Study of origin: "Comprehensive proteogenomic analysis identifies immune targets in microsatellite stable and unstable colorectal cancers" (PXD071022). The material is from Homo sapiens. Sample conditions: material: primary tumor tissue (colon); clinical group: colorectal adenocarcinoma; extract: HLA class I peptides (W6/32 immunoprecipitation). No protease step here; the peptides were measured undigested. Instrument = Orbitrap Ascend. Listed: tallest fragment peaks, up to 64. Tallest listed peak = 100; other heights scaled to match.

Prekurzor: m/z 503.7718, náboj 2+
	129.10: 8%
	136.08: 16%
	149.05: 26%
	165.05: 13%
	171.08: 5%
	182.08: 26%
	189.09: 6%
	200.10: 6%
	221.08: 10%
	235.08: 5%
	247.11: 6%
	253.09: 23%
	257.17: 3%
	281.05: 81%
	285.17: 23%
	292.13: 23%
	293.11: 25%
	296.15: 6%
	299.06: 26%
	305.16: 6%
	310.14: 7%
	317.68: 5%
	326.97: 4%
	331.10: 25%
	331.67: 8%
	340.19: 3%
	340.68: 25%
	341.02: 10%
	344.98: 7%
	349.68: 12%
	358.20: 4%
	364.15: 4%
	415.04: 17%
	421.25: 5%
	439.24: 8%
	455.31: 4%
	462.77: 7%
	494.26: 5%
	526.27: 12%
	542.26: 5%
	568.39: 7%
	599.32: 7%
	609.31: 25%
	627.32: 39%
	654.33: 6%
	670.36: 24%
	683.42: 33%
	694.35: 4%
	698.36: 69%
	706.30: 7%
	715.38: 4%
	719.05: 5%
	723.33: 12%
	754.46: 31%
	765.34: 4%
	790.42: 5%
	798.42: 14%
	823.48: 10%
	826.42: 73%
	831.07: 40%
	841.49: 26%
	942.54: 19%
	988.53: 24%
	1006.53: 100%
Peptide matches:
  RKVAIDASM(+15.99) (0.90)
Modified residues: oxidation on M9
Chemical formula: C41H75N13O14S
Precursor mass error: +1.3 ppm
Matched intensity: 22%
Backbone bonds with an ion: 5 of 8
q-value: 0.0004
Taxon: Homo sapiens
Measured neutral mass: 1005.529 Da
Order not shown by the fragments: R1-A4
Annotation: y2 = 253.09; b4 = 455.31; b5 = 568.39; b6 = 683.42; b7 = 754.46; b8 = 841.49; b8²⁺ = 421.25; y2-CH4SO = 189.09; y2-H2O = 235.08; b8-H2O = 823.48; precursor = 1006.53
Another precursor seems to contribute: RQPGSTAQY [z=2] - y1 = 182.08; b2 = 285.17; y2 = 310.14; b4 = 439.24; b5 = 526.27; b6 = 627.32; b7 = 698.36; y7 = 723.33; b8 = 826.42